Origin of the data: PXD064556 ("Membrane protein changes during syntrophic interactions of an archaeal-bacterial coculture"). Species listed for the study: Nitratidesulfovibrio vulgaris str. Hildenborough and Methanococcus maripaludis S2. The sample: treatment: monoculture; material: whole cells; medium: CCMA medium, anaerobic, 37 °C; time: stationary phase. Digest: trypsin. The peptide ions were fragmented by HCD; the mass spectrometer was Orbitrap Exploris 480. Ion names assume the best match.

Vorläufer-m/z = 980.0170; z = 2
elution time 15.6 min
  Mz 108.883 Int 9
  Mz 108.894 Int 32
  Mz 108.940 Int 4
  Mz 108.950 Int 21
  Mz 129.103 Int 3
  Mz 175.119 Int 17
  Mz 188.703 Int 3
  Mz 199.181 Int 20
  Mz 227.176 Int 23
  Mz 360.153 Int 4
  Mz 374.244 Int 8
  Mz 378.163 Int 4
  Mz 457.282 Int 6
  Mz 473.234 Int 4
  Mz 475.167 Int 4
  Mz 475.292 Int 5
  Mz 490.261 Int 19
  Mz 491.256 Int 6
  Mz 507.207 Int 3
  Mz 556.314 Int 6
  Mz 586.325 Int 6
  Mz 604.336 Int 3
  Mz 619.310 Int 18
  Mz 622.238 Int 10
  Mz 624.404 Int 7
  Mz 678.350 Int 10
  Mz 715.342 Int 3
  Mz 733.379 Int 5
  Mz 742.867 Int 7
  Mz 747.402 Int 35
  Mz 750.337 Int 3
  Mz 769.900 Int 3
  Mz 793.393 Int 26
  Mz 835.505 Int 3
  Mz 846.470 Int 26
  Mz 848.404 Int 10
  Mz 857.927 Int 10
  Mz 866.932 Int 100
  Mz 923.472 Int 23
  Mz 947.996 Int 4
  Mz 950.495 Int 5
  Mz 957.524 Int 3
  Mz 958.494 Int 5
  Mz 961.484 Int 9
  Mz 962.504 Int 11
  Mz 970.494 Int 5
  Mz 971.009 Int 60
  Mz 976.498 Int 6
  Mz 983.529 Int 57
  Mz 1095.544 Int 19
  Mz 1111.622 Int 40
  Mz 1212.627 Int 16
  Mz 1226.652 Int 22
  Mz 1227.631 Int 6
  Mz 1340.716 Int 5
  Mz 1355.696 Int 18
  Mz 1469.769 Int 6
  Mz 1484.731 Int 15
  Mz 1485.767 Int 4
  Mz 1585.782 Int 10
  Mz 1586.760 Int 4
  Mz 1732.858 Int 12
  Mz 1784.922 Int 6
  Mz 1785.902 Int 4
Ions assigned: y1 (175.119) | y4 (490.261) | y5 (619.310) | y6 (747.402) | y7 (846.470) | y8 (983.529) | y9 (1111.622) | y9²⁺ (556.314) | y10 (1226.652) | y11 (1355.696) | y11²⁺ (678.350) | y12 (1484.731) | y12²⁺ (742.867) | y13 (1585.782) | y13²⁺ (793.393) | y14 (1732.858) | y14²⁺ (866.932) | y15²⁺ (923.472) | b2 (227.176) | b3 (374.244) | b4 (475.292) | b5 (604.336) | b6 (733.379) | b7 (848.404) | b8 (976.498) | b10 (1212.627) | b11 (1340.716) | b12 (1469.769) | b15 (1784.922) | y4-NH3 (473.234) | y14-H2O²⁺ (857.927) | b4-H2O (457.282) | b5-H2O (586.325) | b8-H2O (958.494) | b9-H2O (1095.544) | b13-H2O²⁺ (769.900) | a2 (199.181) | precursor-H2O²⁺ (971.009) | TEED internal (475.167) | FTEE internal (507.207)
First choice: IIFTEEDKHVKESVER
Confidence: 99%
Alternatives: none
Theoretical neutral mass: 1958.0109 Da | Precursor mass error: +4.4 ppm | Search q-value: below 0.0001 | From protein: tRNA (cytidine(56)-2'-O)-methyltransferase (MMP1425, Q6LXC7) | Species: Methanococcus maripaludis | Precursor neutral mass: 1958.019 Da | Order not shown by the fragments: S13-E15